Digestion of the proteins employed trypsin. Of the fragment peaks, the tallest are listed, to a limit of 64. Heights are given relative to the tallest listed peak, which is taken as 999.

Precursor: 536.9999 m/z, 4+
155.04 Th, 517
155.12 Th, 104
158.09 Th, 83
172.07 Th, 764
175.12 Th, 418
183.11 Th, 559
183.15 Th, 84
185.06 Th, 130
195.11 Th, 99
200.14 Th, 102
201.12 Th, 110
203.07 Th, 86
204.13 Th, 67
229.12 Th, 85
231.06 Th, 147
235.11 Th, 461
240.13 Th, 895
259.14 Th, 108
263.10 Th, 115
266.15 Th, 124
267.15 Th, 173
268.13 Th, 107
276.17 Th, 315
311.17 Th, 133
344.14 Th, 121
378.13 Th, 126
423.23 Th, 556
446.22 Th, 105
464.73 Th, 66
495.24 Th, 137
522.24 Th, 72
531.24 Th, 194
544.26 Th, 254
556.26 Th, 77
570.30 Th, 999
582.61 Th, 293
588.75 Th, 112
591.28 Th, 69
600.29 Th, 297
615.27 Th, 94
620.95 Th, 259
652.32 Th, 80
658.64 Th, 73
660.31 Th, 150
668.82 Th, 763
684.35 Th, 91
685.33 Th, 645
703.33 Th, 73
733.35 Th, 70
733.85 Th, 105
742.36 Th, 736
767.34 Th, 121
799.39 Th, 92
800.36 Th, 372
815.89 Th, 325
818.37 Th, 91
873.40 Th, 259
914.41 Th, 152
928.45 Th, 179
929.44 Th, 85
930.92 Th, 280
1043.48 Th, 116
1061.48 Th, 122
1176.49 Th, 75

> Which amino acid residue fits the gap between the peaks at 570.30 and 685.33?
The residue mass of aspartate (D) is 115.03, which matches the gap of 115.03.

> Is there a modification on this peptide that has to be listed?
No modification to report.

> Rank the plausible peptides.
GNLDDFFHRDKDDFFTR
Conf.: very strong

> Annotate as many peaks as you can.
b2-NH3 = 155.04; y1-NH3 = 158.09; b2 = 172.07; y1 = 175.12; int(LD-CO) = 201.12; int(DD-CO) = 203.07; int(LD) = 229.12; int(DD) = 231.06; int(DF-CO) = 235.11; y2-NH3 = 259.14; int(DF) = 263.10; b3-NH3 = 268.13; y2 = 276.17; int(LDD) = 344.14; int(DDF) = 378.13; y3 = 423.23; y10+++ = 446.22; y7++ = 464.73; y11+++ = 495.24; y12+++ = 544.26; int(FHRD) = 556.26; y4 = 570.30; y13+++ = 582.61; y9-H2O++ = 591.28; y9++ = 600.29; y14+++ = 620.95; y15+++ = 658.64; y10-NH3++ = 660.31; y10++ = 668.82; y5 = 685.33; y11-H2O++ = 733.35; y11-NH3++ = 733.85; y11++ = 742.36; y6 = 800.36; y12++ = 815.89; y13++ = 873.40; y7 = 928.45; y14++ = 930.92; y8 = 1043.48

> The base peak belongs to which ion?
m/z 570.30 = y4; the last 4 residues (FFTR), charge 1+.